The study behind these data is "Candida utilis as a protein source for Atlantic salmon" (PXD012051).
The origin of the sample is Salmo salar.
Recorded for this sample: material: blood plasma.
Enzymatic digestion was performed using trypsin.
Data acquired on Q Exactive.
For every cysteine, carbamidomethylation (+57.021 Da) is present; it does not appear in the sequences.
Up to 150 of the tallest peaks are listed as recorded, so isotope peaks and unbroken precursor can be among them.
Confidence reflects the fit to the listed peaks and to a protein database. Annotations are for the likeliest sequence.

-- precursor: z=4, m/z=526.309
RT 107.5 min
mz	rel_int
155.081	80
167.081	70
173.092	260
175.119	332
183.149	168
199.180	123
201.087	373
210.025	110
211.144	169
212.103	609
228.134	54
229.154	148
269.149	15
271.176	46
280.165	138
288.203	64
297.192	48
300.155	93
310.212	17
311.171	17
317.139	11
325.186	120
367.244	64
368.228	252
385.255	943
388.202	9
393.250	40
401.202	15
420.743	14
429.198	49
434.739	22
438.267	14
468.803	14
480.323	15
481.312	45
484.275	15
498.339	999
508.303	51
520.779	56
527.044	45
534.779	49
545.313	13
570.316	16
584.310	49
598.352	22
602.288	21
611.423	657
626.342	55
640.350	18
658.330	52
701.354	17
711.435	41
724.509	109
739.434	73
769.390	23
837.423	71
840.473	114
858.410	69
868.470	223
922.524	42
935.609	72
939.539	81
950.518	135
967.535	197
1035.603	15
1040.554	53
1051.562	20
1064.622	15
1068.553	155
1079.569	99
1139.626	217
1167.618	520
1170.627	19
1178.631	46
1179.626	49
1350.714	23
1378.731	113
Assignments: a2+ = 173.092, y1+ = 175.119, internal PL-CO = 183.149, b2+ = 201.087, internal PL = 211.144, internal PN = 212.103, internal NI = 228.134, y2-NH3+ = 271.176, y2+ = 288.203, b3+ = 300.155, internal PLV = 310.212, internal VPN = 311.171, internal CR = 317.139, internal PNI = 325.186, y3-H2O+ = 367.244, y3-NH3+ = 368.228, y3+ = 385.255, a4+ = 401.202, b4+ = 429.198, internal PNII = 438.267, y4-NH3+ = 481.312, y4+ = 498.339, b9++ = 534.779, b10++ = 584.310, y5+ = 611.423, y6+ = 724.509, b7+ = 858.410, y8+ = 935.609, a9+ = 1040.554, b9+ = 1068.553, a10+ = 1139.626, b10+ = 1167.618
Assignment: AEVELCRPLVPNIIIPIR
Assignment confidence: 0.99
PTMs: only the fixed ones | Calculated mass: 2101.2082 Da | Intensity explained: 72% | Backbone bonds with an ion: 12 of 17